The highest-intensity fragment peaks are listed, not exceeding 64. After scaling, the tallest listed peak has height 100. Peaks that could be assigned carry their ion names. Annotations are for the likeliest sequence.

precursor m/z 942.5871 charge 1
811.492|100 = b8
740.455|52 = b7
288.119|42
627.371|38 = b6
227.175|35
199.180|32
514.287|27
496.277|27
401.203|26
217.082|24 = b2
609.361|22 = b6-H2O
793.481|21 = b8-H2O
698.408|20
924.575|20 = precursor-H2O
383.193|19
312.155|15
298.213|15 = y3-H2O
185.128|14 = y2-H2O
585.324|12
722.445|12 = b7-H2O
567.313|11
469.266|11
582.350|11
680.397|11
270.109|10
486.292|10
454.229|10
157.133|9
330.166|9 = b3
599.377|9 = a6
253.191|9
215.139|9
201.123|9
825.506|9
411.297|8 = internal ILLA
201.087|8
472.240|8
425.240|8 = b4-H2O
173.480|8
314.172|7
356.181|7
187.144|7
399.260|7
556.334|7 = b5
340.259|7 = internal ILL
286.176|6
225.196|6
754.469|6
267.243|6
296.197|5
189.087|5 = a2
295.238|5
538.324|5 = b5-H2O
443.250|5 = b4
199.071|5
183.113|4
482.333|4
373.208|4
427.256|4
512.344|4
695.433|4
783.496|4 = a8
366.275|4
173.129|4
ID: ESILLAIAL - strong, 90%
Modified residues: none
Formula: C44H79N9O13
Matched intensity: 44%
Bond coverage: 7 of 8
Measured neutral mass: 941.580 Da
Order not fixed by the main ion series: E1-S2

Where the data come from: Source organism: Homo sapiens. The sample: run type: fraction series; strain: SK-N-MC expressing HLA-A*02:01; material: cells; health: Ewing sarcoma; treatment: interferon gamma; dose: 100 IU/mL; time: 24 h; extract: HLA class I peptides (bb7.2 immunoprecipitation); fraction: 1. Prep note: protease digestion skipped. The mass spectrometer used was Orbitrap Fusion, with HCD as the fragmentation method.